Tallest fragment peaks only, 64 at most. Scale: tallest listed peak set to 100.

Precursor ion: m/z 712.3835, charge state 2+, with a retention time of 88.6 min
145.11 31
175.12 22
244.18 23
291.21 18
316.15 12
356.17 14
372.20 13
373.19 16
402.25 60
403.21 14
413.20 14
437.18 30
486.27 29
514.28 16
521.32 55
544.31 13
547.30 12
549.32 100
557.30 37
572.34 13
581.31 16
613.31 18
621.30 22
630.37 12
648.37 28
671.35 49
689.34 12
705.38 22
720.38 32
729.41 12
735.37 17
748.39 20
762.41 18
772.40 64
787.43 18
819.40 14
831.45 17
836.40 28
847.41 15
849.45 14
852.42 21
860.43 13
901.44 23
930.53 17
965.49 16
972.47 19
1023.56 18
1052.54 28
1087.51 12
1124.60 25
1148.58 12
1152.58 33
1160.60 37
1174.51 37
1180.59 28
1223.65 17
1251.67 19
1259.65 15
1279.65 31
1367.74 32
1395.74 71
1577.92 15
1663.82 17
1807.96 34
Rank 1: [iTRAQ4plex]-VQSIFYPAAAGR [90%]
Modified residues: an iTRAQ 4-plex tag on the N-terminus; Mass error: -15.2 ppm; Matched intensity: 8%; Cleavages seen: 4 of 11; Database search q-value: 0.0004; Protein match: Lipopolysaccharide export system protein LptA (lptA, A0A2W1KNR4); Species: Acidithiobacillus ferrooxidans
Interpreted peaks:
y1: 175.12
y8: 852.42
y10: 1052.54
y11: 1180.59
b1: 244.18

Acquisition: Organism of origin: Acidithiobacillus ferrooxidans ATCC 53993. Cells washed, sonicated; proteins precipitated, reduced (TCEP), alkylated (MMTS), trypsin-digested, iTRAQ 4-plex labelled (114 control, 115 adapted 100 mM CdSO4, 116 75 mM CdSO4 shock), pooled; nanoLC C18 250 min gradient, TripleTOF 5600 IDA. Sample details: strain: ATCC 53993; material: cells; itraq mix: control (114), adapted to 100 mM CdSO4 (115), 60 min shock in 75 mM CdSO4 (116). The digesting enzyme was trypsin. The data come from TripleTOF 5600.